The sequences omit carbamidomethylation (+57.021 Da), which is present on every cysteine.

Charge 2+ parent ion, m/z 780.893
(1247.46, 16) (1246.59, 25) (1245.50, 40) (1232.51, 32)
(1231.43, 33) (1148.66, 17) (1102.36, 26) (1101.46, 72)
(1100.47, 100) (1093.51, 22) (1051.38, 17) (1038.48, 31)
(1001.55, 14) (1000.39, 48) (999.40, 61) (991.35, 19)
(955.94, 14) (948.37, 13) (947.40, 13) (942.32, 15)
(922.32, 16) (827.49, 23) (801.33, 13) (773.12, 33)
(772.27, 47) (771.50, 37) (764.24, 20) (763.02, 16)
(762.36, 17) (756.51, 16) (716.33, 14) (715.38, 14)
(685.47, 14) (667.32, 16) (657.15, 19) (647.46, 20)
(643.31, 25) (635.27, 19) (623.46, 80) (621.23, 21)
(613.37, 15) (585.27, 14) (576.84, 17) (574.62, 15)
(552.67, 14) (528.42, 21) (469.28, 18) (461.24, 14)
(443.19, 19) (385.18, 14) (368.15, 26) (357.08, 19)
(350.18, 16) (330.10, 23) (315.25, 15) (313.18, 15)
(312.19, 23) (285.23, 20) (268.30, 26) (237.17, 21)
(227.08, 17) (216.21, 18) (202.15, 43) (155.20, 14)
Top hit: GGNTMTGDAIDFLIK[+8.0142]
ID confidence: 99%
Alternative assignments: nothing close
Calculated mass: 1559.7745 Da
Matched intensity: 40%
Bonds covered: 10 of 14
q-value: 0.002
Precursor neutral mass: 1559.771 Da
Residues whose order the peaks leave open: G1-T4, F12-L13
Annotation:
mz,ion
155.20,y1
268.30,y2
312.19,b4-H2O
330.10,b4
443.19,b5-H2O
461.24,b5
528.42,y4
643.31,y5
716.33,b8-H2O
756.51,y6
772.27,prec-H2O++
827.49,y7
942.32,y8
999.40,y9
1000.39,y9 iso1
1100.47,y10
1101.46,y10 iso1
1231.43,y11
1232.51,y11 iso1

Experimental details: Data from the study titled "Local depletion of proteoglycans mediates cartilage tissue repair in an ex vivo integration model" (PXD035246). The specimen is from Sus scrofa domesticus. Porcine articular cartilage explants were injured (cut) or left uninjured and cultured to study how damaged cartilage surfaces integrate. Newly synthesized proteins were labelled by pulsed SILAC (heavy arginine and lysine for 7 days after a light pre-culture) and the integration tissue was analysed by proteomics. Recorded for this sample: material: articular cartilage explant; medium: SILAC DMEM with 10% dialyzed FBS, heavy arginine and lysine. The digest was prepared with trypsin. Acquired on Orbitrap Fusion Lumos with HCD. Fragment masses are of low resolution, good to about 0.5 m/z.